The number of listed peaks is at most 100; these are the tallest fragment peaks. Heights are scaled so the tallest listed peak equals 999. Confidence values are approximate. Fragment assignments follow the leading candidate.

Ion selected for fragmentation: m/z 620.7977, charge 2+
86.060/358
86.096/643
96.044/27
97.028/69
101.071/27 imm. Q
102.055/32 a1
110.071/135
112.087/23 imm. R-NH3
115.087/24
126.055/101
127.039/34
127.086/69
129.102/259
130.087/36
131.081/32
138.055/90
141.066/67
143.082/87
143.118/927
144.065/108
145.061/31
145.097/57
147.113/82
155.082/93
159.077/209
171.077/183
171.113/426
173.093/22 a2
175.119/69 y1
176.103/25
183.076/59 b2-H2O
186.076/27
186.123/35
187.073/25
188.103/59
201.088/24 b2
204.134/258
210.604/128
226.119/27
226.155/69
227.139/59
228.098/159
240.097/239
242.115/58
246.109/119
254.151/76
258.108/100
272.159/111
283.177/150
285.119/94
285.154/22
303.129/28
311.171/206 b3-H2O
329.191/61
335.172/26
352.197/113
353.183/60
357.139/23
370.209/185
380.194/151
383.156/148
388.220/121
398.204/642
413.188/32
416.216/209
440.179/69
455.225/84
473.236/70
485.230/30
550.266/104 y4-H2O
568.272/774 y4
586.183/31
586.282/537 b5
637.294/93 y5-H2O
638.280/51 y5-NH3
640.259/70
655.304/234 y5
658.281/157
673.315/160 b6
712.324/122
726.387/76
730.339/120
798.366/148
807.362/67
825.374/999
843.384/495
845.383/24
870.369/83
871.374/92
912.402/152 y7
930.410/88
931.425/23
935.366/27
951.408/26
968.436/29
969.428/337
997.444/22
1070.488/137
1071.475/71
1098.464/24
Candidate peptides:
1) Q[+0.9840]AKQESTEYR: 0.90
PTMs: deamidation on Q1 | Matched intensity: 18% | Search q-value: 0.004 | Organism: Homo sapiens

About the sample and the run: Sample origin: Homo sapiens. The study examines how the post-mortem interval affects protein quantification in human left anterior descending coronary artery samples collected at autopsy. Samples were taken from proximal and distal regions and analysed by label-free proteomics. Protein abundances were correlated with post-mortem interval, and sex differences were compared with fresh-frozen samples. Experimental condition: material: left anterior descending coronary artery, proximal segment. The digestion used trypsin. Tandem mass spectra were obtained on Q Exactive HF by means of HCD fragmentation.